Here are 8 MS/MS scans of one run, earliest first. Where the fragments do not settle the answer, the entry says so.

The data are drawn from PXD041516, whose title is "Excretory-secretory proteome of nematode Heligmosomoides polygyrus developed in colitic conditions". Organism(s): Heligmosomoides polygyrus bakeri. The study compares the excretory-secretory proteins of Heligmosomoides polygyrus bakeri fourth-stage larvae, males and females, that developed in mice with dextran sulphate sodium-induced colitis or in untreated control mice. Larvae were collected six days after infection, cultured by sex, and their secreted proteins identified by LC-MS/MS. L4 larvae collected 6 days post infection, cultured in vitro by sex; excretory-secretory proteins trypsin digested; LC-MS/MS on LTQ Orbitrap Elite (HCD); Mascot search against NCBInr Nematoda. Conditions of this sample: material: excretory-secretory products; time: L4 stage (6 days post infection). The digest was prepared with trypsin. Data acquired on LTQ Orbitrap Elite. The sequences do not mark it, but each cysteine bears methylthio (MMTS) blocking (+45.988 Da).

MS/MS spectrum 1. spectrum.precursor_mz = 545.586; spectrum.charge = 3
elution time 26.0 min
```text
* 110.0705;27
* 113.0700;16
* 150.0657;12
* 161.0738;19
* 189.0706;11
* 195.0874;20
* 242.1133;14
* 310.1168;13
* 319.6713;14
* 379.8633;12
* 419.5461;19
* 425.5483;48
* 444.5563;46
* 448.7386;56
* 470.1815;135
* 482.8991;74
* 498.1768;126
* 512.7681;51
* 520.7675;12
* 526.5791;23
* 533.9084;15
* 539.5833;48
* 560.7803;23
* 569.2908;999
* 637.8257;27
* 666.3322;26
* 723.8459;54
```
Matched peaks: 448.7386 -> y9++; 512.7681 -> y11++; 569.2908 -> y12++; 637.8257 -> y13++; 666.3322 -> y14++; 444.5563 -> y14+++; 723.8459 -> y15++; 482.8991 -> y15+++; 526.5791 -> y16+++; 189.0706 -> b2; 498.1768 -> b5; 319.6713 -> y6-NH3++; 560.7803 -> y12-NH3++; 161.0738 -> a2; 470.1815 -> a5; 539.5833 -> parent-H2O+++; 195.0874 -> int. GH; 242.1133 -> int. P(ox)GA; 310.1168 -> int. DGH; 110.0705 -> imm H
Peptide candidates:
1. GMDGHP(ox)GAP(ox)GAP(ox)GRPGR | 0.15
2. GMDGHP(ox)GAP(ox)GAPGRP(ox)GR | 0.15
3. GMDGHP(ox)GAPGAP(ox)GRP(ox)GR | 0.10
The fragments leave the site open.

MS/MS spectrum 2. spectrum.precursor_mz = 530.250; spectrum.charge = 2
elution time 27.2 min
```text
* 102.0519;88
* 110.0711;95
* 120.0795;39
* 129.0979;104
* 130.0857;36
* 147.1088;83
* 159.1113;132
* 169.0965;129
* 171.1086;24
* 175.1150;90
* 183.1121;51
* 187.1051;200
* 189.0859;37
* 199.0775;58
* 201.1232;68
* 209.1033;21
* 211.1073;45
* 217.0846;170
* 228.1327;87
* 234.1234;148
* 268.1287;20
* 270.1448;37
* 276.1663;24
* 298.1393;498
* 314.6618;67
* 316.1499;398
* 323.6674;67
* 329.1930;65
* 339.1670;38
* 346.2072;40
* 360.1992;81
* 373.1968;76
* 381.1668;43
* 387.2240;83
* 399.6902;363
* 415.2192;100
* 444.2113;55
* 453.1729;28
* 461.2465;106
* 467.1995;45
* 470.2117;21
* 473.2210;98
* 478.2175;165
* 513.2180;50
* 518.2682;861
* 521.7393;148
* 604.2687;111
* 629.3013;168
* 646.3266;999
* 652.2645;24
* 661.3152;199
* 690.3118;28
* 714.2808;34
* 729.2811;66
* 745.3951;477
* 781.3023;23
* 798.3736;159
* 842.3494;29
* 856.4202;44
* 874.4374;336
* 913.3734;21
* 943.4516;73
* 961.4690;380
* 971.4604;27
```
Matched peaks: 346.2072 -> y3; 661.3152 -> y6; 798.3736 -> y7; 399.6902 -> y7++; 473.2210 -> y8++; 470.2117 -> b4; 714.2808 -> b6; 842.3494 -> b7; 913.3734 -> b8; 130.0857 -> y1-NH3; 201.1232 -> y2-NH3; 444.2113 -> y4-NH3; 381.1668 -> b3-H2O; 234.1234 -> a2; 521.7393 -> parent-NH3++; 110.0711 -> imm H; 120.0795 -> imm F
Peptide candidates:
1. NFHAEDQAK | 0.90
Calculated mass: 1058.4781 Da | Taxon: Heligmosomoides polygyrus

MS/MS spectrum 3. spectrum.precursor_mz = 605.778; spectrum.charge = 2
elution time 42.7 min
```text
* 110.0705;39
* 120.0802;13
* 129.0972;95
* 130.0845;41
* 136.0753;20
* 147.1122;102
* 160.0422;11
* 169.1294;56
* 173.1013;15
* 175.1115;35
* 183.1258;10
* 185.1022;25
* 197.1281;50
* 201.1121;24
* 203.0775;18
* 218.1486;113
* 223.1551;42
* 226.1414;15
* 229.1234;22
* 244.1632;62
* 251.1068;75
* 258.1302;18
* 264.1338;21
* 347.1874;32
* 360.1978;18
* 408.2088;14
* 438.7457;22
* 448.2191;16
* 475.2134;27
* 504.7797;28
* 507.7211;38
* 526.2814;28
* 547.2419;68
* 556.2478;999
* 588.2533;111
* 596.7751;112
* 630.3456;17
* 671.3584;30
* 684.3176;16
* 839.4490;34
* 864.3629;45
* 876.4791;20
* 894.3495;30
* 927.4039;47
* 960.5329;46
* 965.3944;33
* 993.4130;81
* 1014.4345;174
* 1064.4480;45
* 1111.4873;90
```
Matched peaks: 147.1122 -> y1; 218.1486 -> y2; 684.3176 -> y6; 927.4039 -> y9; 1014.4345 -> y10; 507.7211 -> y10++; 1111.4873 -> y11; 556.2478 -> y11++; 197.1281 -> b2; 864.3629 -> b9; 993.4130 -> b10; 1064.4480 -> b11; 130.0845 -> y1-NH3; 547.2419 -> y11-H2O++; 596.7751 -> parent-H2O++
Peptide candidates:
1. VPSGADISDEAK with a sodium ion in place of a proton (+21.982 Da); the site is not settled | 0.90
Taxon: Heligmosomoides polygyrus

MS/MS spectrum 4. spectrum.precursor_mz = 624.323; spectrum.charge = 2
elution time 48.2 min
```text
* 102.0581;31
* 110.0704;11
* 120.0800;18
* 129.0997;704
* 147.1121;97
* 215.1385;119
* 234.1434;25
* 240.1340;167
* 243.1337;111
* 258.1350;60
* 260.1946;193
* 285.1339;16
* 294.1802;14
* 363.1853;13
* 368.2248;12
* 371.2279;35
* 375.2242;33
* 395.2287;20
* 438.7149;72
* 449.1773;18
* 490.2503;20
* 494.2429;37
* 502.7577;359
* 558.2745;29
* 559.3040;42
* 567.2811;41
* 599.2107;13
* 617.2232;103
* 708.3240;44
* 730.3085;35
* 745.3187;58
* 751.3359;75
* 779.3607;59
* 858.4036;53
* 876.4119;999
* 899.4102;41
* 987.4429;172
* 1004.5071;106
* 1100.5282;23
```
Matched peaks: 147.1121 -> y1; 260.1946 -> y2; 375.2242 -> y3; 490.2503 -> y4; 708.3240 -> y6; 779.3607 -> y7; 876.4119 -> y8; 1004.5071 -> y9; 502.7577 -> y9++; 567.2811 -> y10++; 243.1337 -> b2; 371.2279 -> b3; 987.4429 -> b9; 1100.5282 -> b10; 858.4036 -> y8-H2O; 494.2429 -> y9-NH3++; 558.2745 -> y10-H2O++; 215.1385 -> a2; 617.2232 -> int. PASMDD
Peptide candidates:
1. LEKPASMDDIK selected as M+1 | 0.99
Calculated mass: 1245.6275 Da | Taxon: Heligmosomoides polygyrus

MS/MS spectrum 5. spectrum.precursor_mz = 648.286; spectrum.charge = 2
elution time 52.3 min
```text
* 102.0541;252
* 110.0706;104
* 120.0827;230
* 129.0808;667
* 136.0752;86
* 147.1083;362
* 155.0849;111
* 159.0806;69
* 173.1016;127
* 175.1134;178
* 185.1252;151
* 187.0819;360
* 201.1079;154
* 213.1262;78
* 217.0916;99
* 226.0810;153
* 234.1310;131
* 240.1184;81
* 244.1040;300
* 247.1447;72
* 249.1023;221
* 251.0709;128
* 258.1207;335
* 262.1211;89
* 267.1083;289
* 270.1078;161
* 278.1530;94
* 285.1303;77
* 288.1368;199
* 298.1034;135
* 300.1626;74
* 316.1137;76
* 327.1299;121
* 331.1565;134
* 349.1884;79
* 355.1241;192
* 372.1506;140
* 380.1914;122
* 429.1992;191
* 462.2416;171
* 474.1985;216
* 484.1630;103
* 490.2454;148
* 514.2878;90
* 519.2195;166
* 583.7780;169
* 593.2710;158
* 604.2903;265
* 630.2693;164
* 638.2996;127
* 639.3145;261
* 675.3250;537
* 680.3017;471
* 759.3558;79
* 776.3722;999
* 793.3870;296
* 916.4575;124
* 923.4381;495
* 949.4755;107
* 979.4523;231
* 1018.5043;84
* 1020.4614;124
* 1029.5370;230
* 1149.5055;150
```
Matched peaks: 593.2710 -> y5; 680.3017 -> y6; 793.3870 -> y7; 979.4523 -> y9; 316.1137 -> b3; 298.1034 -> b3-H2O; 355.1241 -> b4-H2O; 484.1630 -> b5-H2O; 102.0541 -> a1; 429.1992 -> int. EGEL
Peptide candidates:
1. EGEGELSMTADR selected as M+1 | 0.85
Calculated mass: 1293.5507 Da | Taxon: Heligmosomoides polygyrus

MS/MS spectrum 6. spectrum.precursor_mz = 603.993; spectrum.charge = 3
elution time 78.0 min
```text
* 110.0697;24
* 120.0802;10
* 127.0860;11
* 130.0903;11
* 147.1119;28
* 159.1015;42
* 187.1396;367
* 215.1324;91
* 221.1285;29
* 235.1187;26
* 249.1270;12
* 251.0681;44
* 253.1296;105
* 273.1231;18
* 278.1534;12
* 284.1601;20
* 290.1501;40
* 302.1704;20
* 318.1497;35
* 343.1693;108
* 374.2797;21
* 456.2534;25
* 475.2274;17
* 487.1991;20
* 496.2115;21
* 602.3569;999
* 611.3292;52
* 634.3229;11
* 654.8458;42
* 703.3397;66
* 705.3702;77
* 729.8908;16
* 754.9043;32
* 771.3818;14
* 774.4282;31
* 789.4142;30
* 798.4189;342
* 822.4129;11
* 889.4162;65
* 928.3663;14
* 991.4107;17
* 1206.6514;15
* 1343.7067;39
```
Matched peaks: 253.1296 -> y2; 774.4282 -> y7; 611.3292 -> y11++; 654.8458 -> y12++; 705.3702 -> y13++; 754.9043 -> y14++; 798.4189 -> y15++; 302.1704 -> b3; 235.1187 -> y2-H2O; 789.4142 -> y15-H2O++; 284.1601 -> b3-H2O; 110.0697 -> imm H
Peptide candidates:
1. TISVTSPNHVITGLHPH | 0.90
Calculated mass: 1808.9533 Da

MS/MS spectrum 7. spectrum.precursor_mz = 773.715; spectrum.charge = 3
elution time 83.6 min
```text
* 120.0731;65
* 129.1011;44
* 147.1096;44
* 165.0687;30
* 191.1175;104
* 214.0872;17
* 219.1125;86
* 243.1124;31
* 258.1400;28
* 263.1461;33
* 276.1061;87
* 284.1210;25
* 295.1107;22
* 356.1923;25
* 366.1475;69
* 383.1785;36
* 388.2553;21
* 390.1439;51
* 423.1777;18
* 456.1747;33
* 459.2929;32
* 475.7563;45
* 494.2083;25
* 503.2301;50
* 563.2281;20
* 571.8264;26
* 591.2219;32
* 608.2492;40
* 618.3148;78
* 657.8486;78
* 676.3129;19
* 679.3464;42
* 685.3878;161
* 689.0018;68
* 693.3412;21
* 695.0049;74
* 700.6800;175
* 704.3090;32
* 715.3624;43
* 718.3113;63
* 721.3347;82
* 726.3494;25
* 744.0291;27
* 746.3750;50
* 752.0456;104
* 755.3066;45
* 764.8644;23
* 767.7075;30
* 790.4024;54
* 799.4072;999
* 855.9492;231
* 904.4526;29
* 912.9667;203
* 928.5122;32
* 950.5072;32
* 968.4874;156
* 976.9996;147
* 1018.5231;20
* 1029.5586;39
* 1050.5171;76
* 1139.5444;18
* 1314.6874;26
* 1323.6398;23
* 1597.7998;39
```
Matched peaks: 388.2553 -> y3; 459.2929 -> y4; 685.3878 -> y6; 928.5122 -> y8; 1029.5586 -> y9; 571.8264 -> y10++; 1314.6874 -> y12; 657.8486 -> y12++; 715.3624 -> y13++; 1597.7998 -> y15; 799.4072 -> y15++; 855.9492 -> y16++; 912.9667 -> y17++; 976.9996 -> y18++; 1050.5171 -> y19++; 700.6800 -> y19+++; 219.1125 -> b2; 366.1475 -> b3; 494.2083 -> b4; 608.2492 -> b5; 721.3347 -> b6; 129.1011 -> y1-H2O; 790.4024 -> y15-H2O++; 904.4526 -> y17-NH3++; 968.4874 -> y18-NH3++; 1018.5231 -> y19-CH4SO++; 591.2219 -> b5-NH3; 704.3090 -> b6-NH3; 191.1175 -> a2; 693.3412 -> a6; 752.0456 -> parent-CH4SO+++; 767.7075 -> parent-NH3+++; 295.1107 -> int. FM(ox); 356.1923 -> int. QNL; 390.1439 -> int. M(ox)QN; 456.1747 -> int. PADGD; 503.2301 -> int. M(ox)QNL
Peptide candidates:
1. AFM(ox)QNLPADGDLTKDPEALQK selected as M+1 | 0.99
Calculated mass: 2317.1260 Da | Taxon: Heligmosomoides polygyrus

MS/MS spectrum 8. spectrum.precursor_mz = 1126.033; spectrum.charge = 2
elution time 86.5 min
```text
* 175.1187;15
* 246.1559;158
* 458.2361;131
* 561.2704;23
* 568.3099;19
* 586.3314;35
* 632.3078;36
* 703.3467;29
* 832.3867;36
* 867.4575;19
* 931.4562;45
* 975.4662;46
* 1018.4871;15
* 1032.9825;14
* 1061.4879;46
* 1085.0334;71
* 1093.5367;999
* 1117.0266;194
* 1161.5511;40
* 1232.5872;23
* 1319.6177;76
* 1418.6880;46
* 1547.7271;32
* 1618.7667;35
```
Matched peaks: 175.1187 -> y1; 246.1559 -> y2; 458.2361 -> y4; 586.3314 -> y5; 1161.5511 -> y10; 1232.5872 -> y11; 1319.6177 -> y12; 1418.6880 -> y13; 1547.7271 -> y14; 1618.7667 -> y15; 975.4662 -> y18++; 1032.9825 -> y19++; 1061.4879 -> y20++; 561.2704 -> b5; 632.3078 -> b6; 703.3467 -> b7; 832.3867 -> b8; 931.4562 -> b9; 1018.4871 -> b10; 568.3099 -> b6-CH4SO; 867.4575 -> b9-CH4SO; 1093.5367 -> parent-CH4SO++; 1117.0266 -> parent-NH3++
Peptide candidates:
1. KGDM(ox)LAAEVSAANCQLKPDAR selected as M+1 | 0.99
Calculated mass: 2249.0603 Da | Taxon: Heligmosomoides polygyrus